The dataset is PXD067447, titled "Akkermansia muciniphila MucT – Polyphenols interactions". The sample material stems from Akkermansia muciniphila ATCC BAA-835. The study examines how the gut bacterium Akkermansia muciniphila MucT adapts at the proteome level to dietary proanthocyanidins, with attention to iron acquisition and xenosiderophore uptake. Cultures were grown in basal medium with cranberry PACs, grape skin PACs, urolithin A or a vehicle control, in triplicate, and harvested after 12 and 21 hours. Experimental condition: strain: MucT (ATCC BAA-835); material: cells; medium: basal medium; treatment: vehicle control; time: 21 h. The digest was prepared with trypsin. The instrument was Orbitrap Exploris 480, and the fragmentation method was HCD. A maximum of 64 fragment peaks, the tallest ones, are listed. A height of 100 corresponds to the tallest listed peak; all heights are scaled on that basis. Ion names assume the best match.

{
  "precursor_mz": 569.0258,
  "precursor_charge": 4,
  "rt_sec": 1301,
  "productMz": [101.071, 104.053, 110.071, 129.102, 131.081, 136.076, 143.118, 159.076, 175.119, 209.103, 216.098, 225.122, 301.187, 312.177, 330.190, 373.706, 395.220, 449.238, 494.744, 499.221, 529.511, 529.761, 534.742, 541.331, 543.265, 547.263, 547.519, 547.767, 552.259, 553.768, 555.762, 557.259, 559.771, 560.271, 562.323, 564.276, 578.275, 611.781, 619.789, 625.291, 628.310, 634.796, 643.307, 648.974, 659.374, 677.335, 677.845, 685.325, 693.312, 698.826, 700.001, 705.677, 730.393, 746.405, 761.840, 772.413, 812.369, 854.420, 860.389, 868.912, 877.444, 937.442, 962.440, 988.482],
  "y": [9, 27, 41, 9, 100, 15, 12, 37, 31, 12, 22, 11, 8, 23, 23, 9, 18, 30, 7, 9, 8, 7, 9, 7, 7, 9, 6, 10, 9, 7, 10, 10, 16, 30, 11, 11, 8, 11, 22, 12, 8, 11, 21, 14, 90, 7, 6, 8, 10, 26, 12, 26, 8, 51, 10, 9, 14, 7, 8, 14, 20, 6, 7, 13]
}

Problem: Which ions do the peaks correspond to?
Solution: imm. Q (101.071) | imm. M (104.053) | imm. H (110.071) | a2 (131.081) | imm. Y (136.076) | b2 (159.076) | y1 (175.119) | int(AH) (209.103) | b3 (216.098) | y3 2+ (225.122) | y2 (312.177) | y5 2+ (330.190) | y6 2+ (373.706) | y3 (449.238) | y8-NH3 2+ (494.744) | y18 4+ (529.511) | y18 4+ M+1 (529.761) | y9 2+ (560.271) | y4 (562.323) | y10 2+ (611.781) | y15 3+ (625.291) | b12 2+ (634.796) | y16 3+ (648.974) | y5 (659.374) | y11 2+ (693.312) | b13 2+ (698.826) | y18 3+ (705.677) | y6 (746.405) | y12 2+ (761.840) | y13 2+ (812.369) | y14-NH3 2+ (860.389) | y14 2+ (868.912) | y7 (877.444) | y15 2+ (937.442) | y8-NH3 (988.482)

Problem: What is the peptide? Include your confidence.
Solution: SAGLAHLTHYCNQMSPLHHR
P(correct): 0.99
Lower-ranked matches: -